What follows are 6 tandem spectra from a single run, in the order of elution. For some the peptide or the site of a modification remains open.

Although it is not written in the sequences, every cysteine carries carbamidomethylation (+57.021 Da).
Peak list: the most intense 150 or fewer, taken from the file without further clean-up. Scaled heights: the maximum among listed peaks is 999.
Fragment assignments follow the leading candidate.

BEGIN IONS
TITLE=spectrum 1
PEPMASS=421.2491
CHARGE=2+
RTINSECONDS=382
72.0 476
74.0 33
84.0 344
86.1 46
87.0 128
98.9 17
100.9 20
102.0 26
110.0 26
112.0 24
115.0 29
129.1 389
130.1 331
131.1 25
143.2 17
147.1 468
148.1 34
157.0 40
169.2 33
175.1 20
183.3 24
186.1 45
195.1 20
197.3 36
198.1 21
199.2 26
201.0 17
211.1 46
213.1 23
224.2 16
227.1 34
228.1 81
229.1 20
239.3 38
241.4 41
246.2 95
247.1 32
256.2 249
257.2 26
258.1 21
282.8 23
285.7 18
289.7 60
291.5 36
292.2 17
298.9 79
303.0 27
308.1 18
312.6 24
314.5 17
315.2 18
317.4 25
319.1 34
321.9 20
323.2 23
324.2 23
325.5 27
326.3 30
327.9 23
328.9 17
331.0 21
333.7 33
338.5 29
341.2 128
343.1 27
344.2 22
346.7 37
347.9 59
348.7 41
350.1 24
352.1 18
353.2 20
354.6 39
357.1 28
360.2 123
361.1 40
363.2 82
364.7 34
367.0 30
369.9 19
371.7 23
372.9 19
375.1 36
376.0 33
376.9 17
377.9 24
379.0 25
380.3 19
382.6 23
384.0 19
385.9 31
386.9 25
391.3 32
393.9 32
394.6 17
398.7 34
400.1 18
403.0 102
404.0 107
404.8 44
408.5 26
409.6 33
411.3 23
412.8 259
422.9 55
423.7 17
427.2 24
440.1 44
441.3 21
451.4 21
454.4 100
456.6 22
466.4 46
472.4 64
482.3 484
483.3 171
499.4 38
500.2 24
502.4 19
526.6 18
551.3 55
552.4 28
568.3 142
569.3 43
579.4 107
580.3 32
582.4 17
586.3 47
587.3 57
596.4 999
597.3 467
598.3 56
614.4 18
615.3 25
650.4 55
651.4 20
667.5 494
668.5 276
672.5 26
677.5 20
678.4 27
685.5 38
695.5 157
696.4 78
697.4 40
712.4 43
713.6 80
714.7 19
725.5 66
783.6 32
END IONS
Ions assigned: 147.1 (y(1)) | 246.2 (y(2)) | 360.2 (y(3)) | 586.3 (y(5)) | 685.5 (y(6)) | 256.2 (b(2)) | 353.2 (b(3)) | 482.3 (b(4)) | 596.4 (b(5)) | 695.5 (b(6)) | 239.3 (b(2)-NH3) | 678.4 (b(6)-NH3) | 129.1 (a(1)) | 228.1 (a(2) or y(2)-H2O) | 568.3 (y(5)-H2O or a(5)) | 72.0 (V immonium) | 361.1 (y(3) iso1) | 483.3 (b(4) iso1) | 597.3 (b(5) iso1) | 696.4 (b(6) iso1)
Possible peptides:
  RVPENVK (likely)

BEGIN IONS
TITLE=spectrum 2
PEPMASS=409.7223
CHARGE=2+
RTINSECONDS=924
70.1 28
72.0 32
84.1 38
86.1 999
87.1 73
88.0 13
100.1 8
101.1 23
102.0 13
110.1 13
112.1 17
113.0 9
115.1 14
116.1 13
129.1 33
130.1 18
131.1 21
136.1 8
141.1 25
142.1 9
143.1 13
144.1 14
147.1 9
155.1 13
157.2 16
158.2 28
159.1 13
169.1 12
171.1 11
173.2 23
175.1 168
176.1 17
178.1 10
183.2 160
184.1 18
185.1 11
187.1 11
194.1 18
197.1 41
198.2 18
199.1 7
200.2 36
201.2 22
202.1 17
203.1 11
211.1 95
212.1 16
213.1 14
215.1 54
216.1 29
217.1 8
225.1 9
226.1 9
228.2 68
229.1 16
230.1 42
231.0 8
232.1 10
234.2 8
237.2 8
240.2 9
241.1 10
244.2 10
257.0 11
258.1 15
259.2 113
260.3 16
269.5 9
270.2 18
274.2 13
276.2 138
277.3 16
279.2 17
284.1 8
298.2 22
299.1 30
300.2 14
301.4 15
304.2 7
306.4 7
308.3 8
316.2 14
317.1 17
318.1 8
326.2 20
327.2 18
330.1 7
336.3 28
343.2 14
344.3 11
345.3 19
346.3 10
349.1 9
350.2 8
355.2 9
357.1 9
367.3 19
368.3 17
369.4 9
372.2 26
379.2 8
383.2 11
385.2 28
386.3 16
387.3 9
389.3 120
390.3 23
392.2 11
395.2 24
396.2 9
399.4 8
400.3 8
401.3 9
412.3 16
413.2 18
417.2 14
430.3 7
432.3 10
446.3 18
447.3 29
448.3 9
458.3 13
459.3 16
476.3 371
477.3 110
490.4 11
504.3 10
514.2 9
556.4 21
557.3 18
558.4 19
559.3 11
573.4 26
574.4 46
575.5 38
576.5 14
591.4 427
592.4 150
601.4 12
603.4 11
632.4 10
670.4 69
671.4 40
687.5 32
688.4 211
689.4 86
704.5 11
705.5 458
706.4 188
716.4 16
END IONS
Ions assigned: 175.1 (y(1)) | 276.2 (y(2)) | 389.3 (y(3)) | 476.3 (y(4)) | 591.4 (y(5)) | 705.5 (y(6)) | 228.2 (b(2)) | 158.2 (y(1)-NH3) | 259.2 (y(2)-NH3) | 372.2 (y(3)-NH3) | 573.4 (y(5)-H2O) | 574.4 (y(5)-NH3) | 688.4 (y(6)-NH3) | 211.1 (b(2)-NH3) | 200.2 (a(2)) | 390.3 (y(3) iso1) | 477.3 (y(4) iso1) | 592.4 (y(5) iso1) | 689.4 (y(6)-NH3 iso1) | 706.4 (y(6) iso1)
Possible peptides:
  LNDSITR (near certain)
Formula: C33H59N11O13
Calculated mass: 817.4294 Da
Bond coverage: 6 of 6
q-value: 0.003
From protein: Sjoegren syndrome nuclear autoantigen 1 family protein (TGME49_295450, A0A125YRV3)
Residues: 58-64
Protein's organism: Toxoplasma gondii

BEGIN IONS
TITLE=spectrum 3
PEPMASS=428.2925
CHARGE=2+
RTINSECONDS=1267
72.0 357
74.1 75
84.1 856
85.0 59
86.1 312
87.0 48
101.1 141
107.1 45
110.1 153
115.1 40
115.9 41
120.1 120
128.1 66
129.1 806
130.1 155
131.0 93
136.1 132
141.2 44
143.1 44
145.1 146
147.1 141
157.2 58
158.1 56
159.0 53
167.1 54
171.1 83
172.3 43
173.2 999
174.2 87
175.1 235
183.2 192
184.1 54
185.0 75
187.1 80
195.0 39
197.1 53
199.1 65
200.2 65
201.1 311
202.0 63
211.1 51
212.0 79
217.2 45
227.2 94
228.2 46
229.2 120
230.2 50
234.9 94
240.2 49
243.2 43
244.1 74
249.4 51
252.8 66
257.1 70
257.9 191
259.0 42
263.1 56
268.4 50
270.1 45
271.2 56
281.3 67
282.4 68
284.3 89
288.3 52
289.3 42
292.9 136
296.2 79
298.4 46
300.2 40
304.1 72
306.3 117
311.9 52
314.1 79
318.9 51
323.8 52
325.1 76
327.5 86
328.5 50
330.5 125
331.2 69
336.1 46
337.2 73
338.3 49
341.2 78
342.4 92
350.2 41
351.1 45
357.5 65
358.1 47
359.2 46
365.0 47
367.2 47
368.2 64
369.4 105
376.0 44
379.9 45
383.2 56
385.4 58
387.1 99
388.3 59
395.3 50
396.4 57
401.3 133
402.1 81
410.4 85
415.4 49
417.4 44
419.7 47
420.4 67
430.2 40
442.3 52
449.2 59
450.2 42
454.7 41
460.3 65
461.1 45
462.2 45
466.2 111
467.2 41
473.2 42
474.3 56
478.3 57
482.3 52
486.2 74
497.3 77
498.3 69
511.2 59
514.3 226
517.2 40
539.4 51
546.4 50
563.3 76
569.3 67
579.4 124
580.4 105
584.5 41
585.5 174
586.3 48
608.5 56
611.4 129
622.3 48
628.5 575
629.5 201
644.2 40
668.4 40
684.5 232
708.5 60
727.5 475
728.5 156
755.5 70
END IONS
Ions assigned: 175.1 (y(1)) | 401.3 (y(3)) | 514.3 (y(4)) | 257.9 (y(4)++) | 628.5 (y(6)) | 727.5 (y(7)) | 611.4 (y(6)-NH3) | 211.1 (b(2)-NH3) | 325.1 (b(4)-NH3) | 101.1 (a(1)) | 200.2 (a(2)) | 72.0 (V immonium) | 86.1 (L/I immonium) | 629.5 (y(6) iso1) | 728.5 (y(7) iso1)
Possible peptides:
  KVGGLIIR (very likely)
Formula: C39H74N12O9
Calculated mass: 854.5702 Da
Bond coverage: 5 of 7
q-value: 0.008
From protein: DnaJ domain-containing protein (TGME49_244350, S8F426)
Residues: 175-182
Protein's organism: Toxoplasma gondii

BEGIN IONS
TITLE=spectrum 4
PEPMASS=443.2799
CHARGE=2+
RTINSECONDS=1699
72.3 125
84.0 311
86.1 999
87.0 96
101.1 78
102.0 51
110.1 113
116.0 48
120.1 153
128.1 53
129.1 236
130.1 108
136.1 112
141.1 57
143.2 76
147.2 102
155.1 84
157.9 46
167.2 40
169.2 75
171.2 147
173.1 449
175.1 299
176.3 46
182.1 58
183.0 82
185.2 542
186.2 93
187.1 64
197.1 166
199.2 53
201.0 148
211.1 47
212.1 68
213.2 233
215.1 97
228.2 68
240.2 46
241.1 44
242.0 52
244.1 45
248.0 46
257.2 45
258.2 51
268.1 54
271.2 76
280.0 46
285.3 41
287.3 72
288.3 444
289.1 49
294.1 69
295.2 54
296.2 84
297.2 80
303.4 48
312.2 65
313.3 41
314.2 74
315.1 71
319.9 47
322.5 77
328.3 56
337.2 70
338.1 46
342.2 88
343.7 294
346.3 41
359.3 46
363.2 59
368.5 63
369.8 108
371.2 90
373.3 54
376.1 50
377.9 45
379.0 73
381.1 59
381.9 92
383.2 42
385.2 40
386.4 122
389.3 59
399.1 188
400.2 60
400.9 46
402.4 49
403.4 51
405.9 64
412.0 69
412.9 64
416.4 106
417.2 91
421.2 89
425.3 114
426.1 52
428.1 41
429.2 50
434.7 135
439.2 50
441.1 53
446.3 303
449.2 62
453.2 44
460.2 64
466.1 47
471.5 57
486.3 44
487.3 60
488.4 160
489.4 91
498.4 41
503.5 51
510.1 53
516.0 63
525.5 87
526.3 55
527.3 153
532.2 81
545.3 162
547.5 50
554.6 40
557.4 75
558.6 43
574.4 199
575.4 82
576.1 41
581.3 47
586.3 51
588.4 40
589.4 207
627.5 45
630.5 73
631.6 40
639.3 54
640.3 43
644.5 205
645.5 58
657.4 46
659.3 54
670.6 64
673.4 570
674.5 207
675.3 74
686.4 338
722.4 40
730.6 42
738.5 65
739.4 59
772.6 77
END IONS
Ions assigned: 175.1 (y(1)) | 288.3 (y(2)) | 359.3 (y(3)) | 446.3 (y(4)) | 574.4 (y(5)) | 673.4 (y(6)) | 213.2 (b(2)) | 312.2 (b(3)) | 527.3 (b(5)) | 581.3 (b(6)-NH3) | 185.2 (a(2)) | 575.4 (y(5) iso1) | 674.5 (y(6) iso1)
Possible peptides:
  LVVQSAIR (very likely)
Formula: C39H72N12O11
Calculated mass: 884.5444 Da
Bond coverage: 6 of 7
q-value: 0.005
From protein: dCMP deaminase (TGME49_200430, S8EXJ3)
Residues: 462-469
Protein's organism: Toxoplasma gondii

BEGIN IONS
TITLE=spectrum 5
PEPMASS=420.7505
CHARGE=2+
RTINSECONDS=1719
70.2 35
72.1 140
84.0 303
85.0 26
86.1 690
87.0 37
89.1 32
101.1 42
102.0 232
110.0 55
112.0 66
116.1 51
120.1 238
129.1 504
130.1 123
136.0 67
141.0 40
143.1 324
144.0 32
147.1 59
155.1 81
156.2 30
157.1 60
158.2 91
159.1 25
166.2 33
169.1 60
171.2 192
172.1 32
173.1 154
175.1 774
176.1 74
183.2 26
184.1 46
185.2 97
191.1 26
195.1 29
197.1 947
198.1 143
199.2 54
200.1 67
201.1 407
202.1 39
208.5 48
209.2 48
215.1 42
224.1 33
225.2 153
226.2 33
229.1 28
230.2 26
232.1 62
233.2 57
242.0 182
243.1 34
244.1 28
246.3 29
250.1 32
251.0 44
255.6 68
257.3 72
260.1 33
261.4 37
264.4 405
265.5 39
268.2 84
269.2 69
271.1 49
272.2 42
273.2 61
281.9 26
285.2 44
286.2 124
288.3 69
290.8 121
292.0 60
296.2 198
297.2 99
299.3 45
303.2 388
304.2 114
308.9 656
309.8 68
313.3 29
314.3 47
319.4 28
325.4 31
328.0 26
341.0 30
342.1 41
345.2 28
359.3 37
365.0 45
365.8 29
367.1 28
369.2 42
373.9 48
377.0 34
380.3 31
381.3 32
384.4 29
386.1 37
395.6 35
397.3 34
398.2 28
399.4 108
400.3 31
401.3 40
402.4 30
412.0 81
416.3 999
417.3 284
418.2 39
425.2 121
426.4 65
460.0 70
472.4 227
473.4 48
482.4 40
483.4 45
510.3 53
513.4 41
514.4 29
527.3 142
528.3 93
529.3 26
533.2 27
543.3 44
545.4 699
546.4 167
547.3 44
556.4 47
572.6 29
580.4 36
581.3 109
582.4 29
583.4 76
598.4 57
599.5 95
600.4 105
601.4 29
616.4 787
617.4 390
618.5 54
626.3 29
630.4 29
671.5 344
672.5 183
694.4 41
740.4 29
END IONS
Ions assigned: 175.1 (y(1)) | 303.2 (y(2)) | 416.3 (y(3)) | 545.4 (y(4)) | 616.4 (y(5)) | 308.9 (y(5)++) | 225.2 (b(2)) | 296.2 (b(3)) | 425.2 (b(4)) | 158.2 (y(1)-NH3) | 286.2 (y(2)-NH3) | 527.3 (y(4)-H2O) | 598.4 (y(5)-H2O) | 84.0 (a(1)) | 197.1 (a(2)) | 268.2 (a(3)) | 412.0 (precursor-H2O++) | 86.1 (L/I immonium) | 417.3 (y(3) iso1) | 546.4 (y(4) iso1) | 617.4 (y(5) iso1)
Possible peptides:
  [-17.0265]-QIAELKR (very likely)
Formula: C37H65N11O11
Calculated mass: 839.4865 Da
Bond coverage: 5 of 6
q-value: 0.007
From protein: G protein gamma domain-containing protein (TGME49_252880, S8FDT0)
Residues: 1273-1279
Protein's organism: Toxoplasma gondii

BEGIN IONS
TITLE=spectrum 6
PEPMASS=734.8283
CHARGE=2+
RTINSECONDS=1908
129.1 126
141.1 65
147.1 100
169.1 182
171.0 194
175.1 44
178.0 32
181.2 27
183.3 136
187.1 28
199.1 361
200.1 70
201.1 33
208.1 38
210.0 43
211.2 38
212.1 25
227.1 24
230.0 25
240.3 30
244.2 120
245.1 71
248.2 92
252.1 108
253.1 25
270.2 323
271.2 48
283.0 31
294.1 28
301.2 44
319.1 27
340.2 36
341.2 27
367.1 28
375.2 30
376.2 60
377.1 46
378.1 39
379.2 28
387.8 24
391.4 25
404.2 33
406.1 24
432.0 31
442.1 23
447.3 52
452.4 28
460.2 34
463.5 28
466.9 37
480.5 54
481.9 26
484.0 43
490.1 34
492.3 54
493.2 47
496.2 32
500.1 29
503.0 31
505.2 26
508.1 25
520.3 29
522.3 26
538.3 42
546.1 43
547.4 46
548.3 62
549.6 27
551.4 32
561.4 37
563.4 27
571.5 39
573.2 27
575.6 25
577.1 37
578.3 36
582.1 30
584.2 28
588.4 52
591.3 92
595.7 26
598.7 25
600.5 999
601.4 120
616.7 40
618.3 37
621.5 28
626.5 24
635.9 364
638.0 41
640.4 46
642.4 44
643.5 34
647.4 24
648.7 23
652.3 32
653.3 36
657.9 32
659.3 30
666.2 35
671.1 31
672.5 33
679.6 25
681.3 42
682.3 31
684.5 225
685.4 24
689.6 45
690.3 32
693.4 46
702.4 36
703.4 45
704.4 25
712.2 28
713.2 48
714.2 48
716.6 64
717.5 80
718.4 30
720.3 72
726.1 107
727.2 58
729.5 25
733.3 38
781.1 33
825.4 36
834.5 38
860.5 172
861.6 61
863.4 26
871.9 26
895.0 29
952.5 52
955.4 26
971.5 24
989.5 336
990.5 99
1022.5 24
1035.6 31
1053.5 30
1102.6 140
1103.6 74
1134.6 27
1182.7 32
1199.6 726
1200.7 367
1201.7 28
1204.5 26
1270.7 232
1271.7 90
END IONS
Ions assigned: none
Possible peptides: unknown

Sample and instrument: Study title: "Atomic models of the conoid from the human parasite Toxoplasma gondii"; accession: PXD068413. Sampled organism(s): Toxoplasma gondii. Cryo-EM structures of the Toxoplasma gondii conoid complexes were determined and conoid proteins identified. Proteomics of isolated conoid preparations (gel-separated, pooled sections) supported protein identification; a single run is deposited. Isolated conoid preparation run on 12% Bis-Tris SDS-PAGE, lanes cut into three sections and pooled, in-gel trypsin digestion; 2 h gradient on C18 CSH nanocolumn, Orbitrap Eclipse OT-IT-HCD. Proteins were proteolysed with trypsin. Mass spectrometer used: Orbitrap Eclipse. Fragment m/z values are accurate only to about 0.5.